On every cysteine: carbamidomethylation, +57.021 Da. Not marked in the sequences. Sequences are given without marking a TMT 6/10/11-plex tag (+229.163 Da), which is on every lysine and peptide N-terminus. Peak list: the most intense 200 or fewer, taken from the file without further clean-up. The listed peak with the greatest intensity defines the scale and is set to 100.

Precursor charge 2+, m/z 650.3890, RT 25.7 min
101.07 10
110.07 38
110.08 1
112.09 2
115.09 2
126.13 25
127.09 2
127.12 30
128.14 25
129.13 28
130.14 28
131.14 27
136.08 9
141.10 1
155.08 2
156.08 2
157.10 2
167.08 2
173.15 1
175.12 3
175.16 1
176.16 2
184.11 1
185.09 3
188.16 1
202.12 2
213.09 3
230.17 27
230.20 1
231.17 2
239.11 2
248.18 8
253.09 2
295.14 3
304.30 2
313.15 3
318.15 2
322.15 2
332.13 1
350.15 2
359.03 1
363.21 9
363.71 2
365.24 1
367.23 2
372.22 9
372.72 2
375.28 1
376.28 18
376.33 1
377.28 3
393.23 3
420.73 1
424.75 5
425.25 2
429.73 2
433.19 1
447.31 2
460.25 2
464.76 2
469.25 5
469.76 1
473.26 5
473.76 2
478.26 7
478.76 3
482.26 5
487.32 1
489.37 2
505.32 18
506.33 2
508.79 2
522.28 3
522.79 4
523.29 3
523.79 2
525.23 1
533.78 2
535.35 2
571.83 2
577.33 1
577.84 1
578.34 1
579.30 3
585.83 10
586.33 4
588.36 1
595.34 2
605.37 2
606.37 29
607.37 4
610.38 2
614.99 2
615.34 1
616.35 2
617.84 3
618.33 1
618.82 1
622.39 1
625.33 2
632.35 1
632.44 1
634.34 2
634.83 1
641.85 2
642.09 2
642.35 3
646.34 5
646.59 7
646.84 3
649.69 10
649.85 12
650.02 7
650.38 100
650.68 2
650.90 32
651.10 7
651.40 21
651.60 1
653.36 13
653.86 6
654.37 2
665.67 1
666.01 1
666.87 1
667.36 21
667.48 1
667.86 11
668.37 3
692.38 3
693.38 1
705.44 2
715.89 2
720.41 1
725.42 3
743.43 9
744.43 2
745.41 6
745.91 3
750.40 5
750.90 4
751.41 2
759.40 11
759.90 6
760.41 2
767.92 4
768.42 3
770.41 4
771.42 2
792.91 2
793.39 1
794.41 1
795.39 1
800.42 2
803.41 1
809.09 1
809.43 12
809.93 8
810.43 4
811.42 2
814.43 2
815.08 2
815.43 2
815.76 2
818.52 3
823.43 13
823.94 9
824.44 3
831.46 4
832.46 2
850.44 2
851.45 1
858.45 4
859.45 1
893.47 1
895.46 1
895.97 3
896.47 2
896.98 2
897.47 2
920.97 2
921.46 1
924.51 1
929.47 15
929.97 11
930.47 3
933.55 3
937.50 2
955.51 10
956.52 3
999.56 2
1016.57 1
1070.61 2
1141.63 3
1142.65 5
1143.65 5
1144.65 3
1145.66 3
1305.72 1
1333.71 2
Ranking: {"HDLSELK": "95%"}
Modifications: only the fixed ones
Elemental formula: C52[13C]8H100N12[15N]2O17
Theoretical neutral mass: 1298.7600 Da
Mass error: +2.7 ppm
Share of listed intensity explained: 26%
Backbone bonds with an ion: 5 of 6
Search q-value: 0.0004
Source protein: Golgin B1 (Golgb1, G3V6A8)
Position in protein: 3117-3123
Order not shown by the fragments: S4-E5
Marked peaks: 376.28 y1+, 489.37 y2+, 705.44 y4+, 818.52 y5+, 933.55 y6+, 367.23 b1+, 482.26 b2+, 595.34 b3+, 811.42 b5+, 924.51 b6+, 577.33 b3-H2O+, 110.07 imm(H), 230.17 tag ion, 126.13 reporter ion, 127.12 reporter ion, 128.14 reporter ion, 129.13 reporter ion, 130.14 reporter ion, 131.14 reporter ion, 231.17 tag ion 13C, 377.28 y1+ 13C
Further peaks fit a co-eluting peptide: YEGIRPAPGYPSQPDHTEK, charge 4, m/z 650.84; its peaks: 505.32 y2+, 522.28 b2+, 579.30 b3+, 606.37 y3+, 692.38 b4+, 743.43 y4+, 858.45 y5+, 955.51 y6+, 1016.57 b7+, 1333.71 b10+

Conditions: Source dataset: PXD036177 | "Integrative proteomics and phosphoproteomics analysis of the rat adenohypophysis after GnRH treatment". The sample material stems from Rattus norvegicus. Recorded for this sample: material: adenohypophysis; multiplexed conditions: negative control and GnRH (gonadorelin) treated. Digestion was done with trypsin. Spectra from Q Exactive HF, fragmentation method HCD.